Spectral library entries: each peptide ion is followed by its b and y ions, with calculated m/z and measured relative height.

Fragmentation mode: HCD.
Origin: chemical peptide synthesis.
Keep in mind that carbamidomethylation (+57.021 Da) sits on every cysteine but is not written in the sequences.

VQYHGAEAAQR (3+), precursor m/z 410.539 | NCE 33
m/z: 175.12 | I: 154 (y1)
m/z: 187.61 | I: 8 (y3++)
m/z: 223.13 | I: 3 (y4++)
m/z: 228.13 | I: 62 (b2)
m/z: 264.63 | I: 30 (b4++)
m/z: 293.14 | I: 11 (b5++)
m/z: 303.18 | I: 90 (y2)
m/z: 374.21 | I: 175 (y3)
m/z: 391.20 | I: 9 (b3)
m/z: 420.21 | I: 640 (y8++)
m/z: 445.25 | I: 306 (y4)
m/z: 501.74 | I: 71 (y9++)
m/z: 528.25 | I: 15 (b10++)
m/z: 528.26 | I: 15 (b4)
m/z: 565.77 | I: 24 (y10++)
m/z: 574.29 | I: 194 (y5)
m/z: 585.28 | I: 11 (b5)
m/z: 645.33 | I: 176 (y6)
m/z: 656.32 | I: 19 (b6)
m/z: 702.35 | I: 1000 (y7)
m/z: 785.36 | I: 13 (b7)
m/z: 839.41 | I: 228 (y8)
m/z: 1002.48 | I: 8 (y9)

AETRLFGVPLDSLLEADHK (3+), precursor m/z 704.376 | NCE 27
m/z: 147.11 | I: 52 (y1)
m/z: 284.17 | I: 136 (y2)
m/z: 437.74 | I: 93 (b8++)
m/z: 470.24 | I: 87 (y4)
m/z: 486.27 | I: 166 (b9++)
m/z: 599.28 | I: 230 (y5)
m/z: 619.32 | I: 956 (y11++)
m/z: 643.84 | I: 75 (b12++)
m/z: 700.38 | I: 41 (b13++)
m/z: 712.36 | I: 320 (y6)
m/z: 718.39 | I: 43 (b6)
m/z: 775.41 | I: 219 (b7)
m/z: 825.45 | I: 84 (y7)
m/z: 827.45 | I: 44 (y15++)
m/z: 874.48 | I: 1000 (b8)
m/z: 912.48 | I: 143 (y8)
m/z: 1027.51 | I: 267 (y9)
m/z: 1084.61 | I: 53 (b10)
m/z: 1140.59 | I: 78 (y10)
m/z: 1199.64 | I: 54 (b11)
m/z: 1237.64 | I: 160 (y11)
m/z: 1286.67 | I: 67 (b12)
m/z: 1399.76 | I: 46 (b13)

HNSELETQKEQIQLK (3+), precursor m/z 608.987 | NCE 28
m/z: 147.11 | I: 336 (y1)
m/z: 252.11 | I: 585 (b2)
m/z: 260.20 | I: 373 (y2)
m/z: 339.14 | I: 43 (b3)
m/z: 355.66 | I: 40 (b6++)
m/z: 388.26 | I: 172 (y3)
m/z: 406.18 | I: 90 (b7++)
m/z: 443.77 | I: 237 (y7++)
m/z: 468.18 | I: 227 (b4)
m/z: 501.34 | I: 163 (y4)
m/z: 507.80 | I: 53 (y8++)
m/z: 558.32 | I: 394 (y9++)
m/z: 581.27 | I: 411 (b5)
m/z: 598.78 | I: 199 (b10++)
m/z: 622.85 | I: 65 (y10++)
m/z: 629.40 | I: 206 (y5)
m/z: 662.81 | I: 291 (b11++)
m/z: 679.39 | I: 127 (y11++)
m/z: 710.31 | I: 667 (b6)
m/z: 719.35 | I: 201 (b12++)
m/z: 743.91 | I: 80 (y12++)
m/z: 758.44 | I: 620 (y6)
m/z: 783.38 | I: 231 (b13++)
m/z: 787.43 | I: 683 (y13++)
m/z: 811.36 | I: 185 (b7)
m/z: 839.92 | I: 132 (b14++)
m/z: 844.45 | I: 1000 (y14++)
m/z: 886.54 | I: 408 (y7)
m/z: 939.42 | I: 291 (b8)
m/z: 1014.59 | I: 80 (y8)
m/z: 1067.51 | I: 31 (b9)
m/z: 1115.64 | I: 93 (y9)
m/z: 1244.68 | I: 34 (y10)

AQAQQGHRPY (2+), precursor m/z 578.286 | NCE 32
m/z: 200.10 | I: 854 (b2)
m/z: 279.13 | I: 544 (y2)
m/z: 478.74 | I: 279 (y8++)
m/z: 629.32 | I: 586 (y5)
m/z: 757.37 | I: 346 (y6)
m/z: 877.44 | I: 405 (b8)
m/z: 885.43 | I: 276 (y7)
m/z: 956.47 | I: 1000 (y8)

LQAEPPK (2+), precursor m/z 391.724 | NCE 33
m/z: 147.11 | I: 110 (y1)
m/z: 242.15 | I: 108 (b2)
m/z: 244.17 | I: 167 (y2)
m/z: 313.19 | I: 26 (b3)
m/z: 341.22 | I: 1000 (y3)
m/z: 470.26 | I: 20 (y4)
m/z: 541.30 | I: 178 (y5)
m/z: 669.36 | I: 80 (y6)

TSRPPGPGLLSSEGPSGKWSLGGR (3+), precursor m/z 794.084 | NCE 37
m/z: 175.12 | I: 155 (y1)
m/z: 189.09 | I: 85 (b2)
m/z: 232.14 | I: 49 (y2)
m/z: 270.15 | I: 34 (b5++)
m/z: 289.16 | I: 254 (y3)
m/z: 298.66 | I: 13 (b6++)
m/z: 338.18 | I: 13 (y6++)
m/z: 345.19 | I: 456 (b3)
m/z: 347.19 | I: 21 (b7++)
m/z: 375.70 | I: 254 (b8++)
m/z: 402.25 | I: 198 (y4)
m/z: 430.74 | I: 65 (y8++)
m/z: 432.24 | I: 432 (b9++)
m/z: 442.24 | I: 33 (b4)
m/z: 474.26 | I: 66 (y9++)
m/z: 488.78 | I: 191 (b10++)
m/z: 489.28 | I: 696 (y5)
m/z: 522.78 | I: 298 (y10++)
m/z: 532.30 | I: 80 (b11++)
m/z: 551.29 | I: 477 (y11++)
m/z: 575.81 | I: 25 (b12++)
m/z: 596.32 | I: 259 (b6)
m/z: 615.81 | I: 51 (y12++)
m/z: 659.33 | I: 93 (y13++)
m/z: 668.85 | I: 25 (b14++)
m/z: 675.36 | I: 1000 (y6)
m/z: 693.37 | I: 13 (b7)
m/z: 702.85 | I: 70 (y14++)
m/z: 717.37 | I: 15 (b15++)
m/z: 750.39 | I: 607 (b8)
m/z: 759.39 | I: 25 (y15++)
m/z: 789.40 | I: 13 (b17++)
m/z: 803.45 | I: 185 (y7)
m/z: 844.44 | I: 26 (y17++)
m/z: 860.47 | I: 367 (y8)
m/z: 863.47 | I: 645 (b9)
m/z: 892.97 | I: 14 (y18++)
m/z: 921.48 | I: 11 (y19++)
m/z: 946.49 | I: 22 (b19++)
m/z: 947.51 | I: 320 (y9)
m/z: 970.01 | I: 42 (y20++)
m/z: 976.56 | I: 189 (b10)
m/z: 990.00 | I: 18 (b20++)
m/z: 1018.53 | I: 97 (y21++)
m/z: 1044.56 | I: 447 (y10)
m/z: 1046.54 | I: 52 (b21++)
m/z: 1063.59 | I: 97 (b11)
m/z: 1101.58 | I: 608 (y11)
m/z: 1103.57 | I: 29 (b23++)
m/z: 1150.62 | I: 68 (b12)
m/z: 1230.62 | I: 171 (y12)
m/z: 1279.66 | I: 252 (b13)
m/z: 1317.65 | I: 197 (y13)
m/z: 1336.69 | I: 214 (b14)
m/z: 1404.69 | I: 281 (y14)
m/z: 1517.77 | I: 60 (y15)
m/z: 1520.77 | I: 14 (b16)
m/z: 1577.79 | I: 18 (b17)

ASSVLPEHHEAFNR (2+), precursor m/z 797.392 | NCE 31
m/z: 159.08 | I: 30 (b2)
m/z: 175.12 | I: 41 (y1)
m/z: 246.11 | I: 62 (b3)
m/z: 289.16 | I: 20 (y2)
m/z: 345.18 | I: 151 (b4)
m/z: 436.23 | I: 20 (y3)
m/z: 455.72 | I: 137 (y7++)
m/z: 458.26 | I: 36 (b5)
m/z: 507.27 | I: 121 (y4)
m/z: 520.24 | I: 20 (y8++)
m/z: 568.77 | I: 442 (y9++)
m/z: 625.31 | I: 149 (y10++)
m/z: 636.31 | I: 105 (y5)
m/z: 674.84 | I: 10 (y11++)
m/z: 684.36 | I: 7 (b7)
m/z: 718.36 | I: 36 (y12++)
m/z: 761.87 | I: 19 (y13++)
m/z: 773.37 | I: 215 (y6)
m/z: 821.42 | I: 12 (b8)
m/z: 910.43 | I: 155 (y7)
m/z: 958.47 | I: 18 (b9)
m/z: 1039.47 | I: 61 (y8)
m/z: 1087.52 | I: 16 (b10)
m/z: 1136.52 | I: 1000 (y9)
m/z: 1158.55 | I: 10 (b11)
m/z: 1249.61 | I: 124 (y10)
m/z: 1348.68 | I: 11 (y11)
m/z: 1419.67 | I: 9 (b13)

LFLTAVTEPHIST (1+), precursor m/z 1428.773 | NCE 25
m/z: 554.29 | I: 1000 (y5)
m/z: 683.34 | I: 126 (y6)
m/z: 784.38 | I: 153 (y7)
m/z: 875.49 | I: 128 (b8)
m/z: 1109.60 | I: 225 (b10)
m/z: 1222.68 | I: 742 (b11)
m/z: 1309.72 | I: 296 (b12)

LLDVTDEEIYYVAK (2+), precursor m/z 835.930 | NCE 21
m/z: 147.11 | I: 349 (y1)
m/z: 218.15 | I: 397 (y2)
m/z: 227.18 | I: 767 (b2)
m/z: 317.22 | I: 204 (y3)
m/z: 342.20 | I: 1000 (b3)
m/z: 441.27 | I: 449 (b4)
m/z: 480.28 | I: 230 (y4)
m/z: 542.32 | I: 197 (b5)
m/z: 643.34 | I: 295 (y5)
m/z: 657.35 | I: 93 (b6)
m/z: 756.43 | I: 150 (y6)
m/z: 779.39 | I: 135 (y13++)
m/z: 786.39 | I: 157 (b7)
m/z: 885.47 | I: 239 (y7)
m/z: 915.43 | I: 145 (b8)
m/z: 1014.51 | I: 224 (y8)
m/z: 1028.51 | I: 101 (b9)
m/z: 1129.54 | I: 453 (y9)
m/z: 1191.58 | I: 133 (b10)
m/z: 1230.59 | I: 971 (y10)
m/z: 1329.66 | I: 254 (y11)
m/z: 1444.68 | I: 615 (y12)
m/z: 1453.71 | I: 92 (b12)

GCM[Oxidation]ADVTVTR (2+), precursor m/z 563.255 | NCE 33
m/z: 175.12 | I: 108 (y1)
m/z: 218.06 | I: 400 (b2)
m/z: 276.17 | I: 201 (y2)
m/z: 365.09 | I: 147 (b3)
m/z: 375.24 | I: 166 (y3)
m/z: 436.13 | I: 41 (b4)
m/z: 454.73 | I: 77 (y8++)
m/z: 476.28 | I: 521 (y4)
m/z: 534.74 | I: 73 (y9++)
m/z: 551.16 | I: 43 (b5)
m/z: 575.35 | I: 557 (y5)
m/z: 650.23 | I: 16 (b6)
m/z: 690.38 | I: 718 (y6)
m/z: 761.42 | I: 1000 (y7)
m/z: 908.45 | I: 499 (y8)

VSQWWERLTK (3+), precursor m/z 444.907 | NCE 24
m/z: 147.11 | I: 20 (y1)
m/z: 187.11 | I: 66 (b2)
m/z: 248.16 | I: 11 (y2)
m/z: 259.18 | I: 2 (y4++)
m/z: 323.70 | I: 12 (y5++)
m/z: 361.24 | I: 3 (y3)
m/z: 416.74 | I: 39 (y6++)
m/z: 509.78 | I: 168 (y7++)
m/z: 517.35 | I: 14 (y4)
m/z: 573.81 | I: 262 (y8++)
m/z: 617.32 | I: 1000 (y9++)
m/z: 646.39 | I: 23 (y5)
m/z: 832.47 | I: 52 (y6)
m/z: 1018.55 | I: 41 (y7)